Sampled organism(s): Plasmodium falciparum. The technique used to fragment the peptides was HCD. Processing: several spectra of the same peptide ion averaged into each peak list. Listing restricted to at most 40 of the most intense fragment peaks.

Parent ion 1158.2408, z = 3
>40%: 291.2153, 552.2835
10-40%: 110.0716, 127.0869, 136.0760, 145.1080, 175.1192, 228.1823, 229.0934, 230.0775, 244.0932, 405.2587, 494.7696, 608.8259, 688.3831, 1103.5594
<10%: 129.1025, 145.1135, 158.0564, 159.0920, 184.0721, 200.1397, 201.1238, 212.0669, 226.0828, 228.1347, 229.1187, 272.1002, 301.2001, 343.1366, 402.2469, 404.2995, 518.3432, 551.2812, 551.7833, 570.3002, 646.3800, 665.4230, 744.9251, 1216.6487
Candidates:
  (+144.10)-K(+144.10)NDNIDDILIVDDSNDVDYNNDFLNK(+144.10): 90%
Elemental formula: C141[13C]9H234N37[15N]3O54; Calculated mass: 3471.7007 Da; Intensity explained: 61%
Annotated peaks: 552.2835 = b7^2, 291.2153 = y1, 136.0760 = Y immonium, 608.8259 = b8^2, 145.1080 = cleaved tag, 405.2587 = y2, 1103.5594 = b7, 229.0934 = internal NN, 230.0775 = internal ND, 494.7696 = b6^2, 518.3432 = y3, 228.1347 = internal NI, 646.3800 = b3, 229.1187 = internal ID, 201.1238 = internal ID-CO, 200.1397 = internal NI-CO, 1216.6487 = b8